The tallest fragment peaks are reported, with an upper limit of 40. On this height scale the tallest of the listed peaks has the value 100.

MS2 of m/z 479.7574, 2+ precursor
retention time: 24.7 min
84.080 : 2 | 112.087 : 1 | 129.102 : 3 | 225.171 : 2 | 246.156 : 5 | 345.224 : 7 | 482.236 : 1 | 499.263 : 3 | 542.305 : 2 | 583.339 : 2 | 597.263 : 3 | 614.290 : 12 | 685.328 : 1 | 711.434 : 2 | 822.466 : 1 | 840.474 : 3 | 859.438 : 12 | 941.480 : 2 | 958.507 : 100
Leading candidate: RLGGDDARV
Posterior probability: 0.90
Molecular formula: C38H67N15O14
Precursor error: +1.1 ppm
Protein's organism: Homo sapiens
Measured neutral mass: 957.500 Da
Fragment ions: immonium R-NH3 = 112.09, y3+ = 345.22, b5-NH3+ = 482.24, b5+ = 499.26, b6-NH3+ = 597.26, b6+ = 614.29, b7+ = 685.33, p+ = 958.51

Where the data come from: Source organism: Homo sapiens. The peptides under study were measured in the absence of a protease digestion step. Source instrument: Orbitrap Fusion.